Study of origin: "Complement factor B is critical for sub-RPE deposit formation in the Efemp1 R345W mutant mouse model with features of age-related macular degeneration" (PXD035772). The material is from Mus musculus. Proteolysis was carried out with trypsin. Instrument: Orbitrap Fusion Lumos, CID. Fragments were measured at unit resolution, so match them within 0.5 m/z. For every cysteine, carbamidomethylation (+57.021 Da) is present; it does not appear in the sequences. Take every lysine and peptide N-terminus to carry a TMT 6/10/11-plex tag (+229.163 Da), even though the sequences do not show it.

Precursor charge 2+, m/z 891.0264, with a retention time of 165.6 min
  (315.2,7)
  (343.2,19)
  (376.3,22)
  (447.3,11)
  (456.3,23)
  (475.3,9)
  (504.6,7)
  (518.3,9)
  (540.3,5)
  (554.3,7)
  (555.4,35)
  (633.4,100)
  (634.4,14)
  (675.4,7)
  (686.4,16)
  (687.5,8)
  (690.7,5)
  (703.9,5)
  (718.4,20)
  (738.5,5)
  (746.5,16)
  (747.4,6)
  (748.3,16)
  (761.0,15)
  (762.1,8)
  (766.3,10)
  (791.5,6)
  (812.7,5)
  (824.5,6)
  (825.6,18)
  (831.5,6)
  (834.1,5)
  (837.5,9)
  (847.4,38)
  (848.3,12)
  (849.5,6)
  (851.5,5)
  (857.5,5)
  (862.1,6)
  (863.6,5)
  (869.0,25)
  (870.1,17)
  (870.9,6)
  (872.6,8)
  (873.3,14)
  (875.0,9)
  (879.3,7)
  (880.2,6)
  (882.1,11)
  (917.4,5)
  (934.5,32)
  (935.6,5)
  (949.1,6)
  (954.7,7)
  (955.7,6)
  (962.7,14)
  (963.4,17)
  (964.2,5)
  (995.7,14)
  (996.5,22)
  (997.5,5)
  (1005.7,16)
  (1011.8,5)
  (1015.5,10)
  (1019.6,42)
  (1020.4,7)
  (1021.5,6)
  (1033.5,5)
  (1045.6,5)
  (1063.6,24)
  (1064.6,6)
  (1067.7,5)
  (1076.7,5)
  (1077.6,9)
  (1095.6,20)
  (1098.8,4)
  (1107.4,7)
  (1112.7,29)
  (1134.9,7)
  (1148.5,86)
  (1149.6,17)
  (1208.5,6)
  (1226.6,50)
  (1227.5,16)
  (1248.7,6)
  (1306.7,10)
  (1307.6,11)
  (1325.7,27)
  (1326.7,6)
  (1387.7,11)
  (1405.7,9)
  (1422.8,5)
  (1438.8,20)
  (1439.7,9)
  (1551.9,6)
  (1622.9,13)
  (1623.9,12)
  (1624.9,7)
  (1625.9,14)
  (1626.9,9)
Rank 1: LLVYESVDGTVK
Confidence in the match: 99%
PTMs: only the fixed ones | Theoretical neutral mass: 1780.0388 Da | Share of listed intensity explained: 50% | Source protein: Tenascin (Tnc, Q80YX1) | Position in protein: 1827-1838 | Protein's organism: Mus musculus | Precursor neutral mass: 1780.038 Da | Residues whose order the peaks leave open: S6-V7, G9-T10
Labelled peaks: y1 (376.3), y2 (475.3), y4 (633.4), y5 (748.3), y7 (934.5), y8 (1063.6), y9 (1226.6), y10 (1325.7), y11 (1438.8), b1 (343.2), b2 (456.3), b3 (555.4), b4 (718.4), b7 (1033.5), b8 (1148.5), b10 (1306.7), b11 (1405.7), y8-H2O (1045.6), b7-H2O (1015.5), b11-H2O (1387.7), a1 (315.2), y6 or b5 (847.4), parent-H2O 2+ (882.1), y4 iso1 (634.4), y7 iso1 (935.6), y8 iso1 (1064.6), b8 iso1 (1149.6), y9 iso1 (1227.5), y10 iso1 (1326.7), y11 iso1 (1439.7)